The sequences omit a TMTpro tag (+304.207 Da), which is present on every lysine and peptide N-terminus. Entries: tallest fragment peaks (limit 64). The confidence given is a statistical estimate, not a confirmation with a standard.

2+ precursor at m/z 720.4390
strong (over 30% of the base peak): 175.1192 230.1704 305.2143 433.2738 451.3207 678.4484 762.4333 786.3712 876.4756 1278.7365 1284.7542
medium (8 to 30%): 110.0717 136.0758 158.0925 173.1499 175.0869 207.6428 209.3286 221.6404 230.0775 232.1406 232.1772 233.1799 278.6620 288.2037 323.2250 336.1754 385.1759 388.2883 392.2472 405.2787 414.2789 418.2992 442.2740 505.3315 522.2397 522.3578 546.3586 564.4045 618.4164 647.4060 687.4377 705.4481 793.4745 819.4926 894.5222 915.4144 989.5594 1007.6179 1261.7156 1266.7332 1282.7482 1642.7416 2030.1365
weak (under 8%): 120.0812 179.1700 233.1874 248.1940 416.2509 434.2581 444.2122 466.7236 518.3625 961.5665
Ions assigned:
451.3207	y_1+
564.4045	y_2+
678.4484	y_3+
793.4745	y_4+
894.5222	y_5+
433.2738	b_1+
546.3586	b_2+
647.4060	b_3+
762.4333	b_4+
876.4756	b_5+
989.5594	b_6+
405.2787	a_1+
518.3625	a_2+
961.5665	a_6+
444.2122	int. LTDN
305.2143	whole tag
Candidate sequences:
  QLTDNLK - 99%
Modifications: only the fixed ones; Elemental formula: C51[13C]14H112N12[15N]4O19; Theoretical neutral mass: 1438.8641 Da; Bond coverage: 6 of 6; Source protein: CD109 antigen (CD109, Q6YHK3); Species: Homo sapiens; Neutral mass: 1438.863 Da

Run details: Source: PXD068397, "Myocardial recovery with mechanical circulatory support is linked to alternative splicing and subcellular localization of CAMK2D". Sample organism: Homo sapiens. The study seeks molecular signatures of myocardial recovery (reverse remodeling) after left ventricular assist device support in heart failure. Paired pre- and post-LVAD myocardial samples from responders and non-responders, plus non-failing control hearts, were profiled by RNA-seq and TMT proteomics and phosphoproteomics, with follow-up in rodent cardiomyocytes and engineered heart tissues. Protease for the digest: trypsin. The measurements were made on Q Exactive HF-X. Peaks come from MaxQuant's processed lists, in which most multiply charged fragments are given as 1+.